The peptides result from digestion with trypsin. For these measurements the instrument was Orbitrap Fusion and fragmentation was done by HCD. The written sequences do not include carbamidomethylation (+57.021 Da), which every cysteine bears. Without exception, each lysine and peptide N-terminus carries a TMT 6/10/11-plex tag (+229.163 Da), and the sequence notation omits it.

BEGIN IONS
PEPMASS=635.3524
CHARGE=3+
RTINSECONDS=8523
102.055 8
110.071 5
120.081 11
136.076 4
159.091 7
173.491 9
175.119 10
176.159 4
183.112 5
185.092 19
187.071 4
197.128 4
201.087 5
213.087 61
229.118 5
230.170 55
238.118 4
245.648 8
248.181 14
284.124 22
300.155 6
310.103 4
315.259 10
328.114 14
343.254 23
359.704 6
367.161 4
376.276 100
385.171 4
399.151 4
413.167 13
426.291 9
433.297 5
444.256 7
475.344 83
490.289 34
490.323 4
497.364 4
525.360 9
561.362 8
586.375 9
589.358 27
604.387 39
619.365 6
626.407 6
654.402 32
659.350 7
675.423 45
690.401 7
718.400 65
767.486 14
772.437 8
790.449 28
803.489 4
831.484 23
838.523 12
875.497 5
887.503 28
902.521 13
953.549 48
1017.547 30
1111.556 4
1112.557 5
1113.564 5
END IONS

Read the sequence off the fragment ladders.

At charge 3+, a precursor m/z of 635.3524 gives a neutral mass of 1903.035 Da.

Starting from water plus a proton (19.018), the y series reads from the C-terminus:
y1 376.276: +357.258 = K(+229.16)
y2 475.344: +99.068 = V
y3 604.387: +129.043 = E
y4 675.423: +71.036 = A
y5 790.449: +115.026 = D
y6 887.503: +97.054 = P
Remainder from the last y ion to MH+: 1016.54 = a stretch that the mass alone does not identify

Starting from a proton (1.007), the b series reads from the N-terminus:
b1 343.254: +342.247 = L/I with the terminal +229.16
b2 490.289: +147.035 = M(+15.99)
b3 589.358: +99.069 = V
b4 718.400: +129.042 = E
b5 831.484: +113.084 = L/I
b6 902.521: +71.037 = A
b7 1017.547: +115.026 = D

LM(ox)VELADPDAEVK matches; calculated mass 1903.038 Da. The masses do not tell L from I, so that choice is not read from the ladders.

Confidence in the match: very high
Fragment annotation:
* 102.055 = E immonium
* 185.092 = int DP-CO
* 187.071 = int AD
* 201.087 = int AE
* 213.087 = int DP
* 229.118 = int VE
* 230.170 = cleaved tag
* 284.124 = int ADP
* 300.155 = int LAD
* 315.259 = a1
* 328.114 = int DPD
* 343.254 = b1
* 376.276 = y1
* 399.151 = int ADPD
* 413.167 = int PDAE
* 426.291 = b2-CH4SO
* 444.256 = y6²⁺
* 475.344 = y2
* 490.289 = b2
* 525.360 = b3-CH4SO
* 561.362 = a3
* 586.375 = y3-H2O
* 589.358 = b3
* 604.387 = y3
* 654.402 = b4-CH4SO
* 675.423 = y4
* 690.401 = a4
* 718.400 = b4
* 767.486 = b5-CH4SO
* 772.437 = y5-H2O
* 790.449 = y5
* 803.489 = a5
* 831.484 = b5
* 838.523 = b6-CH4SO
* 887.503 = y6
* 902.521 = b6
* 953.549 = b7-CH4SO
* 1017.547 = b7